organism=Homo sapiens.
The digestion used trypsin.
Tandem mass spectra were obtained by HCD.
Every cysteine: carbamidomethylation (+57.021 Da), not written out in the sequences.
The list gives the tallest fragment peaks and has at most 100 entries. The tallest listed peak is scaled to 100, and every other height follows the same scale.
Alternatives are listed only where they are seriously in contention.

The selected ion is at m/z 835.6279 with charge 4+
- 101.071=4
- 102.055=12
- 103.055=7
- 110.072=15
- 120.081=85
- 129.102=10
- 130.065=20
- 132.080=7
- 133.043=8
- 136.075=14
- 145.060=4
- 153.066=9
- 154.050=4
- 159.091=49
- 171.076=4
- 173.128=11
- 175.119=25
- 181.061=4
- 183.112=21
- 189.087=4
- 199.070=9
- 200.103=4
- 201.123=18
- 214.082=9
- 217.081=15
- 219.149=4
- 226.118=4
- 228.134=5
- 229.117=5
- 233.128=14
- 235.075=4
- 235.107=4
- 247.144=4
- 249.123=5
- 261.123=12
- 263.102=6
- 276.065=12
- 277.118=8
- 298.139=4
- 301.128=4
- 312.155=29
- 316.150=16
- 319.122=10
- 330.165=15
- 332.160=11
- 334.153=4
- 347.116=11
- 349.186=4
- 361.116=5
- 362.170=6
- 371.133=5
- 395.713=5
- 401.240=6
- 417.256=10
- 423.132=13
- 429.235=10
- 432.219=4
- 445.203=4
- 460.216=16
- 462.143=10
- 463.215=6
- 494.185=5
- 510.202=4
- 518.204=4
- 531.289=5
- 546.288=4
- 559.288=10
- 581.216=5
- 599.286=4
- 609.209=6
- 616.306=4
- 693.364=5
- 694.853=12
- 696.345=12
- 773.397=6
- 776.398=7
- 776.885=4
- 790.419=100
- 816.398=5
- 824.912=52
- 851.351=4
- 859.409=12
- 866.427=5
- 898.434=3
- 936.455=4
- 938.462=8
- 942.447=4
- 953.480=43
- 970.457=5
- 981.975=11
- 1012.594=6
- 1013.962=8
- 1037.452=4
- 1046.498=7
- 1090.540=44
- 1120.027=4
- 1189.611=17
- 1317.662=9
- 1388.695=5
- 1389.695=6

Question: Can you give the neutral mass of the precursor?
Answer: Using (m/z − 1.00728) × 4, the mass is 3338.482 Da.

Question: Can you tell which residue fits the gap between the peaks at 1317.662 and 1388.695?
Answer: The two peaks differ by 71.033; this matches alanine (A), residue mass 71.037.

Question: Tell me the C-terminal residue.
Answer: Arginine, symbol R.

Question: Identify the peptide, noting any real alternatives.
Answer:
1. ISEVFDCWFESGSM[Oxidation]PYAQVHYPFENKR (99%)

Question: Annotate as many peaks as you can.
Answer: 101.07 [imm(Q)] | 102.06 [imm(E)] | 110.07 [imm(H)] | 120.08 [imm(F)] | 133.04 [imm(C(cam))] | 136.08 [imm(Y)] | 145.06 [SG internal] | 159.09 [imm(W)] | 173.13 [a(2)] | 175.12 [y(1)] | 183.11 [b(2)-H2O] | 189.09 [SE-CO internal] | 199.07 [SE-H2O internal] | 200.10 [AQ internal] | 201.12 [b(2)] | 217.08 [SE internal] | 219.15 [VF-CO internal] | 228.13 [QV internal] | 229.12 [EV internal] | 233.13 [PY-CO internal] | 235.08 [SM[Oxidation] internal] | 235.11 [YA internal] | 247.14 [VF internal] | 249.12 [FE-CO internal] | 261.12 [PY internal] | 263.10 [FD internal] | 276.07 [DC internal] | 277.12 [FE internal] | 298.14 [SEV-H2O internal] | 301.13 [HY internal] | 312.16 [b(3)-H2O] | 316.15 [SEV internal] | 319.12 [CW-CO internal] | 330.17 [b(3)] | 332.16 [PYA internal] | 334.15 [WF internal] | 347.12 [CW internal] | 362.17 [VFD internal] | 395.71 [y(6)(2+)] | 401.24 [a(4)] | 417.26 [y(3)] | 423.13 [FDC internal] | 429.24 [b(4)] | 460.22 [PYAQ internal] | 462.14 [DCW internal] | 463.22 [SEVF internal] | 494.19 [CWF internal] | 559.29 [PYAQV internal] | 599.29 [y(14)(3+)] | 609.21 [FDCW internal] | 616.31 [PFENK internal] | 693.36 [y(5)] | 694.85 [y(11)(2+)] | 696.35 [PYAQVH internal] | 773.40 [y(6)-NH3] | 776.40 [y(12)(2+)] | 790.42 [y(6)] | 816.40 [y(13)-NH3(2+)] | 824.91 [y(13)(2+)] | 851.35 [b(7)] | 866.43 [y(14)-CH4SO(2+)] | 898.43 [y(14)(2+)] | 936.46 [y(7)-NH3] | 938.46 [y(16)-CH4SO(2+)] | 953.48 [y(7)] | 970.46 [y(16)(2+)] | 981.98 [y(17)-CH4SO(2+)] | 1013.96 [y(17)(2+)] | 1037.45 [b(8)] | 1090.54 [y(8)] | 1189.61 [y(9)] | 1317.66 [y(10)] | 1388.70 [y(11)] | 1389.70 [y(11) 13C]

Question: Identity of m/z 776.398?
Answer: m/z: 776.398 | Ion: y(12)(2+) | Description: the last 12 residues (YAQVHYPFENKR), charge 2+

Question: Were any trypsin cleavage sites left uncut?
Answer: Cleavage was missed after K26, for a total of 1.

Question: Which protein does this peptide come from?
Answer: Isoleucine--tRNA ligase, cytoplasmic (IARS1, P41252), residues 520 to 546.

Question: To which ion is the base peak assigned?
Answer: Peak at m/z 790.419, assigned y(6): the last 6 residues (PFENKR), charge 1+.